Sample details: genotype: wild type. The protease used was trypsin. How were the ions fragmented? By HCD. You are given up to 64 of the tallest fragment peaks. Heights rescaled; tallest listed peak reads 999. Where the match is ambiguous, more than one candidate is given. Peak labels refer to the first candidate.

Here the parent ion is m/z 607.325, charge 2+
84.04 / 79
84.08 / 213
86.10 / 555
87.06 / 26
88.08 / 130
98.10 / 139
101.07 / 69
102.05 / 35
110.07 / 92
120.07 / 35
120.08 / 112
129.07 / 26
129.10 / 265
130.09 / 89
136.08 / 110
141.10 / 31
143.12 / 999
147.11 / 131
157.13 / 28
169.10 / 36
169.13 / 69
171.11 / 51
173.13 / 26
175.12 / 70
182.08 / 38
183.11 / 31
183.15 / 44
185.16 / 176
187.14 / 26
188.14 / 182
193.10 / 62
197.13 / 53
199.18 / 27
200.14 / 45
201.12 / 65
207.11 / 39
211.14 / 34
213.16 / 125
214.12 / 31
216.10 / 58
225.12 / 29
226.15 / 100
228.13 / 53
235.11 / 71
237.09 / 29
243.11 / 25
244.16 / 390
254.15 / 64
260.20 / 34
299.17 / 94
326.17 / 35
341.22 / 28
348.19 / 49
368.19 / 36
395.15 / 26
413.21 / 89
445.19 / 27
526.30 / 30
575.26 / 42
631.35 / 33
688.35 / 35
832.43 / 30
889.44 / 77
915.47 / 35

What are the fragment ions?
{"147.11": "y1 +K", "244.16": "y2 +P", "575.26": "y5 +SED", "688.35": "y6 +L", "915.47": "y8 +NI", "171.11": "b1 +[Carbamidomethyl]-I", "299.17": "b2 +Q", "413.21": "b3 +N", "526.30": "b4 +I", "129.10": "y1-H2O", "130.09": "y1-NH3", "226.15": "y2-H2O", "143.12": "a1", "173.13": "LS-CO internal", "183.11": "LS-H2O internal", "200.14": "NI-CO internal", "201.12": "LS internal", "228.13": "NI internal", "243.11": "QN internal", "341.22": "NIL internal", "445.19": "LSED internal", "84.04": "imm E-H2O", "84.08": "imm K-NH3", "86.10": "imm L/I", "87.06": "imm N", "101.07": "imm Q", "102.05": "imm E"}

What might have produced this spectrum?
[Carbamidomethyl]-IQNILSEDPK
Estimated confidence: probable

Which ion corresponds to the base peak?
The ion a1 accounts for m/z 143.12: the first residue (I), charge 1+, minus CO.

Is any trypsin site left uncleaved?
It has none.

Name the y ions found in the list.
y1, y2, y5, y6 and y8.

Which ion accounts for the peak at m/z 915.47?
The annotation at m/z 915.47 is y8, which stands for the last 8 residues (NILSEDPK), charge 1+.